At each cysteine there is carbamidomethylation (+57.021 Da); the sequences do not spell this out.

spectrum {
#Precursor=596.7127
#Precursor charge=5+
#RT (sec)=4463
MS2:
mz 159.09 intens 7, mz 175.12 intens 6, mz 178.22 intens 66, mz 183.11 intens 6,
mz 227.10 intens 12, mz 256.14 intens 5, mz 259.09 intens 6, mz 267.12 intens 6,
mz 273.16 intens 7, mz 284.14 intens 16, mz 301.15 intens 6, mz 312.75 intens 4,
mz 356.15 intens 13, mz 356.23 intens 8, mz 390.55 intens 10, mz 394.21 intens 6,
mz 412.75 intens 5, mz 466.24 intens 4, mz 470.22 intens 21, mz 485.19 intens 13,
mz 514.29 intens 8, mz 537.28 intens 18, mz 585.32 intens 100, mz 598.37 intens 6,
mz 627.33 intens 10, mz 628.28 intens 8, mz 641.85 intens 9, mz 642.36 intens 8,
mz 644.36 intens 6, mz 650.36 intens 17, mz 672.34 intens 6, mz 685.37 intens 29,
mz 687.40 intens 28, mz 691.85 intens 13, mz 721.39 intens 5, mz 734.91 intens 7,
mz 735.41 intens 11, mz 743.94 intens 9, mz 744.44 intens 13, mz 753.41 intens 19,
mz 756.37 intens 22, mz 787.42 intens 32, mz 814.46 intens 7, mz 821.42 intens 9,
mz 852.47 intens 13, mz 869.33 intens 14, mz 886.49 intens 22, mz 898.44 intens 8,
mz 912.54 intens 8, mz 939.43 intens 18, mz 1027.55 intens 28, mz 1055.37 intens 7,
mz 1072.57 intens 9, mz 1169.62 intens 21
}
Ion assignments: 159.09 -> imm(W) | 175.12 -> y1+ | 227.10 -> internal PE | 256.14 -> internal PW-CO | 259.09 -> internal EE | 284.14 -> internal PW | 356.15 -> internal PEE | 356.23 -> b2+ | 390.55 -> y9+++ | 394.21 -> y6++ | 466.24 -> y3+ | 485.19 -> internal PEEE | 514.29 -> b8++ | 537.28 -> y4+ | 585.32 -> y9++ | 598.37 -> b3+ | 627.33 -> b10++ | 641.85 -> y10++ | 650.36 -> y5+ | 685.37 -> y11++ | 691.85 -> b11++ | 734.91 -> y12++ | 756.37 -> b12++ | 787.42 -> y6+ | 886.49 -> y7+ | 1027.55 -> b8+ | 1072.57 -> y8+ | 1169.62 -> y9+
First choice: K[GG]LK[GG]AASEAPEEEVSLPWVHLAYQR
Estimated probability: 85%
Lower-ranked matches: none in contention
Modifications: a diglycine remnant of ubiquitin on K1 and a diglycine remnant of ubiquitin on K3
Precursor mass error: +0.7 ppm
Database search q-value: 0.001
Protein: E3 ubiquitin-protein ligase RNF213 (RNF213, Q63HN8)
Protein positions: 3797-3820
Residues the ladder does not order: K1-L2, A4-A8, P9-E10, Y22-Q23

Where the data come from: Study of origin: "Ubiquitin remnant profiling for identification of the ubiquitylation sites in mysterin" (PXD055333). The sample was sourced from Homo sapiens. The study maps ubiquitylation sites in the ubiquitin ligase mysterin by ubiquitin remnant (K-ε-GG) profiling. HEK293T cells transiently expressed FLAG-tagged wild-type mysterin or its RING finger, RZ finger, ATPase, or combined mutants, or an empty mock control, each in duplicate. Experimental condition: strain: HEK293T; material: cells; genotype: mysterin RZ finger mutant (H4509A) overexpression; extract: K-ε-GG ubiquitin remnant peptide enrichment. Proteolysis: trypsin. MS2 spectra: HCD, acquired on Orbitrap Fusion Lumos.